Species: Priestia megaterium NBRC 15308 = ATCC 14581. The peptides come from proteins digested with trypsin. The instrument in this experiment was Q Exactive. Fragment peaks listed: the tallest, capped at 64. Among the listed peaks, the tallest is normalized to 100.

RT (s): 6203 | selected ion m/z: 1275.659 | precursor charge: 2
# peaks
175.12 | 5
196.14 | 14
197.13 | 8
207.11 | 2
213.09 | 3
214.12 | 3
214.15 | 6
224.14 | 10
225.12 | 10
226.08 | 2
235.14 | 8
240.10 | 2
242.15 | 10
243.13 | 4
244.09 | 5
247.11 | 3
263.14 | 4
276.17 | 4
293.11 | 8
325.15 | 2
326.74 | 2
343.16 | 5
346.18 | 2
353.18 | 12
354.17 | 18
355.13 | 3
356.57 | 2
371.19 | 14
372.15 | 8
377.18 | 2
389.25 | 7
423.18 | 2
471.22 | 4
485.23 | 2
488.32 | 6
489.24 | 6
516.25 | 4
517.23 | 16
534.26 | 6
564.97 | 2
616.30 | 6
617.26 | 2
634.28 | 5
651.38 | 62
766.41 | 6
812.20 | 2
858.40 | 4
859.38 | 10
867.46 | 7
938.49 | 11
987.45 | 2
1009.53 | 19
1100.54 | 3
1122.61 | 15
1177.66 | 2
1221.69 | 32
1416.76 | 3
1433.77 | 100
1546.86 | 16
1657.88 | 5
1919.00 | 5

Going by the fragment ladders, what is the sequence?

A precursor at m/z 1275.659 with charge 2+ means a neutral mass of 2549.303 Da.

We read the y series from the C-terminus, starting from water plus a proton (19.018):
y1 175.12: +156.10 = R
y2 276.17: +101.05 = T
y3 389.25: +113.08 = L/I
y4 488.32: +99.07 = V
y5 651.38: +163.06 = Y
y6 766.41: +115.03 = D
y7 867.46: +101.05 = T
y8 938.49: +71.03 = A
y9 1009.53: +71.04 = A
y10 1122.61: +113.08 = L/I
y11 1221.69: +99.08 = V
y13 1433.77: +212.08 = a gap, perhaps D + P
y14 1546.86: +113.09 = L/I
Step from the final y ion to the whole peptide (MH+): 1003.45 = an unread stretch

The b series goes from the N-terminus, and its starting value is a proton (1.007):
b2 242.15: +241.14 = a gap, perhaps L/I + Q
b3 371.19: +129.04 = E
b4 534.26: +163.07 = Y

Joining the ladders at b 534.26 and y 1546.86: 470.20 = an unread stretch

Result: <gap 241.14>EY<gap 470.20>L<gap 212.08>VLAATDYVLTR, incomplete where a mass is shown. Any L could be I.

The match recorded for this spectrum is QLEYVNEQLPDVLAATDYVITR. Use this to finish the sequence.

241.14 = QL (calculated 241.143)
470.20 = VNEQ (calculated 470.213)
212.08 = PD (calculated 212.080)
Total: 2549.301 Da calculated, 2549.303 Da from the precursor.

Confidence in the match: 99%
Assigned peaks: y13 at 1433.77, y5 at 651.38, y11 at 1221.69, y9 at 1009.53, b3-NH3 at 354.17, y14 at 1546.86, b4-NH3 at 517.23, y10 at 1122.61, b3 at 371.19, b3-H2O at 353.18, y8 at 938.49, b2 at 242.15, b7-NH3 at 859.38, b2-H2O at 224.14, b2-NH3 at 225.12, int. NEQ at 372.15, int. YV-CO at 235.14, int. EY at 293.11, y7 at 867.46, y3 at 389.25, a2 at 214.15, b4 at 534.26, b5-NH3 at 616.30, y6 at 766.41, y4 at 488.32, y1 at 175.12, y15-NH3 at 1657.88, int. NE at 244.09, int. VNE at 343.16, int. YV at 263.14, y2 at 276.17, b7-H2O at 858.40, b4-H2O at 516.25, int. VNEQ at 471.22, int. LE at 243.13, int. VN at 214.12, int. PD at 213.09, int. NE-H2O at 226.08, b8-NH3 at 987.45, int. YVN at 377.18, int. VNE-H2O at 325.15, int. NEQL at 485.23